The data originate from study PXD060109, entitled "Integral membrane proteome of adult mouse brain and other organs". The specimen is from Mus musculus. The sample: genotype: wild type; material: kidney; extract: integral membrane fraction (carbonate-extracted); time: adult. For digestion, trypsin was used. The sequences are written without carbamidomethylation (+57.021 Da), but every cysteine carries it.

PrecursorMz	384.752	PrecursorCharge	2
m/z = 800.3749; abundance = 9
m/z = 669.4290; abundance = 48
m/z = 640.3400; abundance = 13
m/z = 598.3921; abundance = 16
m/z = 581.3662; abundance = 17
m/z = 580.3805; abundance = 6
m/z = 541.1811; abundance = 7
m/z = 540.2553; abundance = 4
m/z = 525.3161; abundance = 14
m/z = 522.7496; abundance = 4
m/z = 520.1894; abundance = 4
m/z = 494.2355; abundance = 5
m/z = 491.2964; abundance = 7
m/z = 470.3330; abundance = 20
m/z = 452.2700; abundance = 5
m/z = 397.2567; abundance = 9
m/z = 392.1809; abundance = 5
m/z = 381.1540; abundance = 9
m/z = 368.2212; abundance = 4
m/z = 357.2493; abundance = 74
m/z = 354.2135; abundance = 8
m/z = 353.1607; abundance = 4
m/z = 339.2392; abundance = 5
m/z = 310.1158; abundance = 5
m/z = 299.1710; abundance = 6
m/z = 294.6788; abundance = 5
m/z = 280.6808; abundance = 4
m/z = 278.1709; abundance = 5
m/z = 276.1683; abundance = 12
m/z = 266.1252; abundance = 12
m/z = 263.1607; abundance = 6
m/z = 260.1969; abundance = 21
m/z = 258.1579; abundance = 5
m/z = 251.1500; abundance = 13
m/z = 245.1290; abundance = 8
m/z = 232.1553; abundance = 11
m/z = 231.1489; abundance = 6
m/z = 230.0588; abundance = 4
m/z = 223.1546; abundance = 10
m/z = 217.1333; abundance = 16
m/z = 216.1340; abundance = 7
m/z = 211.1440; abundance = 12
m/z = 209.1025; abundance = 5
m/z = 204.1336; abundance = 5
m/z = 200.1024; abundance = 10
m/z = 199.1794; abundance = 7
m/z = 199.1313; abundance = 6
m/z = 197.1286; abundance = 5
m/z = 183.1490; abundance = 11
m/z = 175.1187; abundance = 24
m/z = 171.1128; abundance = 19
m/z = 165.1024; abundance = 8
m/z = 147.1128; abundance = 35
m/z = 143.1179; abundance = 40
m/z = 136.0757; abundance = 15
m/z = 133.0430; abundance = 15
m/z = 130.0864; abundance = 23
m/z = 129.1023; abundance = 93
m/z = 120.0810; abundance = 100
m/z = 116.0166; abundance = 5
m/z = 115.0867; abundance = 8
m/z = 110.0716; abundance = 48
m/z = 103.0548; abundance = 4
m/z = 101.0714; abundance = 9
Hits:
1. VAQLPLK, confident, 99%
PTMs: none
Formula: C36H65N9O9
Monoisotopic mass: 767.4905 Da
Bond coverage: 6 of 6
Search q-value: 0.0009
Order not shown by the fragments: none
Ions assigned:
imm. Q	101.07
y1-H2O	129.10
y1-NH3	130.09
a2	143.12
y1	147.11
b2	171.11
y2	260.20
b3	299.17
y3-H2O	339.24
y3	357.25
y4	470.33
b5-H2O	491.30
y5-NH3	581.37
y5	598.39
y6	669.43